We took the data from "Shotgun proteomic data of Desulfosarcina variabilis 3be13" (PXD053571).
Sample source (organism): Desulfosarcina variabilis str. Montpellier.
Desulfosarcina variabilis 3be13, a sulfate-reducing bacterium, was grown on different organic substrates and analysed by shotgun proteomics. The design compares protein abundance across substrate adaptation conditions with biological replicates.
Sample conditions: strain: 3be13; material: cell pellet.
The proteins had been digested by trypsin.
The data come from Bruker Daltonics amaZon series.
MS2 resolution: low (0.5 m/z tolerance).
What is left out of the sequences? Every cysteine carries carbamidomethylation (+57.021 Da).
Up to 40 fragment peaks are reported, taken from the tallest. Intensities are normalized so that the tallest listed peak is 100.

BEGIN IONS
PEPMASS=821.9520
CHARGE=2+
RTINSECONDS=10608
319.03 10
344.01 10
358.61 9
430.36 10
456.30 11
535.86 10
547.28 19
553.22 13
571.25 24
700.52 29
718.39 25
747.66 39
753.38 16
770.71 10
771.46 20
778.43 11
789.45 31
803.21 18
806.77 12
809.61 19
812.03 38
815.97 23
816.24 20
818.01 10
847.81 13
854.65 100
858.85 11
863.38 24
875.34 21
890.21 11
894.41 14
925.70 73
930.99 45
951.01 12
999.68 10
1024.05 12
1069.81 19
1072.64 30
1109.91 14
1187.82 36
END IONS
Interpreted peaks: {"y8": 854.65, "y9": 925.70, "y11": 1187.82, "b8": 789.45, "y10": 1072.64, "b7-H2O": 700.52, "b7": 718.39, "b6": 571.25, "b8-H2O": 771.46, "b6-H2O": 553.22, "b5": 456.30, "y4": 430.36}
Leading candidate: LEGGVDFAPVVEAIVK
Est. probability: 0.90
Other possibilities: none
Chemical formula: C76H123N17O23; Mass error: -5.1 ppm; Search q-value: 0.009; From protein: 3-methyl-2-oxobutanoate hydroxymethyltransferase (panB_3, A0A5K7ZBB3); Location: 117-132; Residues whose order the peaks leave open: L1-V5, P9-E12, A13-K16